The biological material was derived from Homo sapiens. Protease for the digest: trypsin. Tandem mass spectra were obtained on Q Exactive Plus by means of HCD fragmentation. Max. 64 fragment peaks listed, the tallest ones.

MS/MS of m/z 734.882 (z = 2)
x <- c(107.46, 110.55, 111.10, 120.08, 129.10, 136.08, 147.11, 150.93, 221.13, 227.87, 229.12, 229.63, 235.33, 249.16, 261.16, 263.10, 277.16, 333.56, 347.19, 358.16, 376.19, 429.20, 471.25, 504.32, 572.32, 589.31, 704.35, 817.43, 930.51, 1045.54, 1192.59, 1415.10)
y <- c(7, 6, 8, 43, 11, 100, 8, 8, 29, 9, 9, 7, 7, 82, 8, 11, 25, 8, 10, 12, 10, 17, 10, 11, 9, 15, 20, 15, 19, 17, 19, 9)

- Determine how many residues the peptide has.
  A total of 12 residues.

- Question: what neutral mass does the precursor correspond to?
  (m/z − 1.00728) × 2 = 1467.749 Da.

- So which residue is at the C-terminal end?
  K, lysine.

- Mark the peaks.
    147.11 y(1)
  347.19 y(3)
  589.31 y(5)
  704.35 y(6)
  817.43 y(7)
  930.51 y(8)
  1045.54 y(9)
  1192.59 y(10)
  277.16 b(2)
  129.10 y(1)-H2O
  249.16 a(2)
  229.12 internal DL
  261.16 internal LF
  263.10 internal FD
  358.16 internal LDE
  376.19 internal LFD
  429.20 internal DELA
  471.25 internal LLDE
  120.08 immonium F
  136.08 immonium Y

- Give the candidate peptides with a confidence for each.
  YLFDLLDELAEK (0.99)

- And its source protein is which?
  Plexin-B3 (PLXNB3, Q9ULL4), residues 1727 to 1738.

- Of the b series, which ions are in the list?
  b2.

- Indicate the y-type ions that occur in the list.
  y1, y3, y5, y6, y7, y8, y9 and y10.